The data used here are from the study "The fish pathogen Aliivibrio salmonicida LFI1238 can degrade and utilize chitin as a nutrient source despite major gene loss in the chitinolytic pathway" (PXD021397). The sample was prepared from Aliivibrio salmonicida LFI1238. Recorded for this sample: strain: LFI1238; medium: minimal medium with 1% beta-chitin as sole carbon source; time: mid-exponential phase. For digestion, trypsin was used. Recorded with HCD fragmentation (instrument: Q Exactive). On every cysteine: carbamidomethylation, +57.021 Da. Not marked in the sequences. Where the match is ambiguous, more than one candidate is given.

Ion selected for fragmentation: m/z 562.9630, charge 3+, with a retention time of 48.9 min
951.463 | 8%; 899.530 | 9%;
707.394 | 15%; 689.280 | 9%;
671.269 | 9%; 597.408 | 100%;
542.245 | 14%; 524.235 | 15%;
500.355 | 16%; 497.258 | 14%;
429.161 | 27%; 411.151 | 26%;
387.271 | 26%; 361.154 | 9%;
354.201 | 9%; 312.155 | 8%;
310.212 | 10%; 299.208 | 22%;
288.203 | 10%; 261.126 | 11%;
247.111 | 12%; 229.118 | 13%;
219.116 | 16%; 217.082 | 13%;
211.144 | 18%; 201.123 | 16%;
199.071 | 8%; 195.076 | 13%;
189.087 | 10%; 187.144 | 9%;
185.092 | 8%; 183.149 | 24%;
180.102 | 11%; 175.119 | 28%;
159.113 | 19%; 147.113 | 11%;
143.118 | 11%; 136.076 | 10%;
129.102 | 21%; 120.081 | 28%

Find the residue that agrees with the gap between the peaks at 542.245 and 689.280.
Difference 147.035, in line with methionine (M) with oxidation (residue mass 147.035).

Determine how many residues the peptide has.
Residues: 15.

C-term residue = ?
Arginine, i.e. R.

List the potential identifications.
[Gln->pyro-Glu]-QTDTLM[Oxidation]VNSTPIVIR, 99%

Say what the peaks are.
y5 at 597.408 | y1 at 175.119 | b4 at 429.161 | y3 at 387.271 | b4-H2O at 411.151 | PI-CO internal at 183.149 | y5++ at 299.208 | PI internal at 211.144 | y4 at 500.355 | M[Oxidation]V-CO internal at 219.116 | b5-H2O at 524.235 | b5 at 542.245 | b2-H2O at 195.076 | TD internal at 217.082 | M[Oxidation]V internal at 247.111 | LM[Oxidation] internal at 261.126 | y2 at 288.203 | ST internal at 189.087 | PIV internal at 310.212 | y8 at 899.530 | M[Oxidation]VN internal at 361.154 | b6 at 689.280 | b6-H2O at 671.269 | a2 at 185.092 | TD-H2O internal at 199.071

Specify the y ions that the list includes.
y1, y2, y3, y4, y5 and y8.

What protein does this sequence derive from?
Exported protein (VSAL_I2192, B6EIK7), residues 91 to 105.

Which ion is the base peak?
The peak at m/z 597.408 is the ion y5, which here means the last 5 residues (PIVIR), charge 1+.